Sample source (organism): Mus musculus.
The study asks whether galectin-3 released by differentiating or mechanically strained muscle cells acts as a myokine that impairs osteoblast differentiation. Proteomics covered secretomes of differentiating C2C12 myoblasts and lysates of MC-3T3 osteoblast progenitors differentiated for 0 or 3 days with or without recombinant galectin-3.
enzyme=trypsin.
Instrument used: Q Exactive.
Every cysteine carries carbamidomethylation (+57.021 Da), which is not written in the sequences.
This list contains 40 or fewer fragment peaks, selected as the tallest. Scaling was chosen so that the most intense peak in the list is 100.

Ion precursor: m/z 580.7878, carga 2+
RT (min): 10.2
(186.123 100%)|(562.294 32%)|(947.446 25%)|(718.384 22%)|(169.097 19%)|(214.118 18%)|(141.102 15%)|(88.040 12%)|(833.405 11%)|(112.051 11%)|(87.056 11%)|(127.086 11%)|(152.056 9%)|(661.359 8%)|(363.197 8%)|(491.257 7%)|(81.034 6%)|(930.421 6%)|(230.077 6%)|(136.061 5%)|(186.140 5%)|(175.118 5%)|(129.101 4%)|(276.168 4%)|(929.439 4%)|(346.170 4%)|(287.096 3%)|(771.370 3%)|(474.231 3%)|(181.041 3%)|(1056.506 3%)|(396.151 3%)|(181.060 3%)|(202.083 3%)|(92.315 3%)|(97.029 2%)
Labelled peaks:
* 175.12 = y(1) +R
* 276.17 = y(2) +T
* 363.20 = y(3) +S
* 491.26 = y(4) +Q
* 562.29 = y(5) +A
* 661.36 = y(6) +V
* 718.38 = y(7) +G
* 833.41 = y(8) +D
* 947.45 = y(9) +N
* 474.23 = y(9)^2
* 214.12 = b(2) +NV
* 346.17 = y(3)-NH3
* 929.44 = y(9)-H2O
* 930.42 = y(9)-NH3
* 87.06 = a(1)
* 186.12 = a(2)
* 202.08 = internal ND-CO
* 230.08 = internal ND
* 287.10 = internal NDG
* 88.04 = Imm-D
First choice: NVNDGVAQSTR
Confidence: 99%
Formula: C45H77N17O19 | Calculated mass: 1159.5582 Da | Share of listed intensity explained: 73% | Bonds covered: 9 of 10 | Precursor neutral mass: 1159.561 Da | Residues whose order the peaks leave open: N1-V2